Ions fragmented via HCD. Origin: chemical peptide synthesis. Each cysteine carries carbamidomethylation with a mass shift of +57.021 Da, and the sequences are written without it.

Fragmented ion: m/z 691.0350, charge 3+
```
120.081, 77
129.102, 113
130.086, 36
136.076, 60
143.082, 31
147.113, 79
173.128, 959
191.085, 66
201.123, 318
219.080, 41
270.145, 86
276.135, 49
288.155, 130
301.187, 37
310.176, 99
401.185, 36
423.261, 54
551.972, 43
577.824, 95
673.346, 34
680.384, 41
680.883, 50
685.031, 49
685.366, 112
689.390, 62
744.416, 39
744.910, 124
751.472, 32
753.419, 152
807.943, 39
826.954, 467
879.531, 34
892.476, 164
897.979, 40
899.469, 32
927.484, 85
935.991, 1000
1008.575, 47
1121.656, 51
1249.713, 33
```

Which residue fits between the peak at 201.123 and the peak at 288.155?
The gap amounts to 87.032; the matching residue is serine (S) at residue mass 87.032.

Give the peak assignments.
  147.113 y1 +K
  310.176 y2 +Y
  423.261 y3 +L
  751.472 y6 +SKL
  879.531 y7 +Q
  1008.575 y8 +E
  1121.656 y9 +L
  1249.713 y10 +Q
  689.390 y11++ +Q
  753.419 y12++ +Q
  826.954 y13++ +F
  892.476 y14++ +M
  935.991 y15++ +S
  201.123 b2 +SL
  288.155 b3 +S
  129.102 y1-H2O
  130.086 y1-NH3
  680.384 y11-H2O++
  680.883 y11-NH3++
  744.416 y12-H2O++
  744.910 y12-NH3++
  927.484 y15-NH3++
  270.145 b3-H2O
  401.185 b4-H2O
  173.128 a2
  685.031 parent-H2O+++
  685.366 parent-NH3+++
  191.085 int. SM-CO
  219.080 int. SM
  276.135 int. FQ
  120.081 imm F
  136.076 imm Y

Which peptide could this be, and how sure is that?
SLSMFQQQLEQSKLLYK
Reliability: 0.99